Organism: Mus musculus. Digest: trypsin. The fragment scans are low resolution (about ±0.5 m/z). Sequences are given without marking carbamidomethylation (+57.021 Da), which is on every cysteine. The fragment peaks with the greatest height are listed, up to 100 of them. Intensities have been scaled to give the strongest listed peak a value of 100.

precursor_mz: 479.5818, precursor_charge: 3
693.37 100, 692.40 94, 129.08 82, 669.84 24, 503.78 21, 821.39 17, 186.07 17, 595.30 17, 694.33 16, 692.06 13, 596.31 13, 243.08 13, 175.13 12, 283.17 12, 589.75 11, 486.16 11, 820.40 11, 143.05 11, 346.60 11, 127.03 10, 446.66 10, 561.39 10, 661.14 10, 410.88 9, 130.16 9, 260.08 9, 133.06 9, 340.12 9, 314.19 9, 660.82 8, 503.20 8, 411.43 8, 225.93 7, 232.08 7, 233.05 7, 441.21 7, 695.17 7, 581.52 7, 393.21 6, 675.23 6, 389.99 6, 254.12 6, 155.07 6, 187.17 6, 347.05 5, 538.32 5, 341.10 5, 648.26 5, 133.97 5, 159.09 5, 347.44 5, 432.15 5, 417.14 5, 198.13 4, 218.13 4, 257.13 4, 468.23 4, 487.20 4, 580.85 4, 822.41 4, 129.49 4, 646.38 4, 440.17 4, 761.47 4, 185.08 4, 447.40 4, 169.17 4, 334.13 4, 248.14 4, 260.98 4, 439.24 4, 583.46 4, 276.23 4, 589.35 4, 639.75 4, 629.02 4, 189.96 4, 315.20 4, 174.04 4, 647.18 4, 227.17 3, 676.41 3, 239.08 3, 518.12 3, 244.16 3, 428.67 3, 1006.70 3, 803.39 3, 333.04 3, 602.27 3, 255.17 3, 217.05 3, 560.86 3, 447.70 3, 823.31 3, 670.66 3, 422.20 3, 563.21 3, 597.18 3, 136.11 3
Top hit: VCGN(+0.98)GKKPGVYTR
Confidence in the match: fairly high
Error: -0.4 ppm | Share of listed intensity explained: 29% | Bond coverage: 11 of 12 | Observed mass: 1435.724 Da | Residues whose order the peaks leave open: G5-K6
Peak labels:
- y6+, 692.40
- y12++, 669.84
- y9++, 503.78
- y5+, 595.30
- y1+, 175.13
- y11++, 589.75
- y7+, 820.40
- y6++, 346.60
- y12+++, 446.66
- y7++, 410.88
- b2+, 260.08
- y12-NH3++ or y12-H2O++, 660.82
- a2+, 232.08
- y4+, 538.32
- b4+, 432.15
- y3+, 439.24
- y2+, 276.23
- y10++, 560.86
- Y immonium, 136.11